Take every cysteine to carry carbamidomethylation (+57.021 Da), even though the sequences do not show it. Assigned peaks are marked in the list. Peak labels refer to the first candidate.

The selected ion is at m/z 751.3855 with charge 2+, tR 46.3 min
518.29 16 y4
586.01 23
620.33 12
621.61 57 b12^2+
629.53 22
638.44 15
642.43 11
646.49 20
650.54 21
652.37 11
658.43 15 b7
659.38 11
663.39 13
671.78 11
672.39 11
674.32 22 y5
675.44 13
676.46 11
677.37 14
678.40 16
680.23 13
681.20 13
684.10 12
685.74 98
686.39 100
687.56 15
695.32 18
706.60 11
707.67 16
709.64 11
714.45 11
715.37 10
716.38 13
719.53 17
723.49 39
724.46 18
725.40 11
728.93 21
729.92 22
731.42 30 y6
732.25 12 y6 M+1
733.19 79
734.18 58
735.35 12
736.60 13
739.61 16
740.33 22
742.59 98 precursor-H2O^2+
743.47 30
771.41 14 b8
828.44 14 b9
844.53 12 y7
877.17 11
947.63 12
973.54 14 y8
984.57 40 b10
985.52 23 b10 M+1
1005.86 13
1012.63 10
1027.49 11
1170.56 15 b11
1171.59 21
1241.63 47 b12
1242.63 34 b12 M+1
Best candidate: AALSDAELGRWAEL
Confidence: 99%
Modifications: none; Formula: C66H104N18O22; Calculated mass: 1500.7573 Da; Precursor error: -0.5 ppm; Backbone bonds with an ion: 7 of 13; Peptide ends: one end was not made by the enzyme; Order not fixed by the main ion series: A1-A6, E13-L14

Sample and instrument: Experimental condition: run type: standard; material: synthetic tryptic peptide pool. Acquisition: CID on Orbitrap Fusion ETD. Fragment tolerance: 0.5 m/z. Material: synthetic peptides.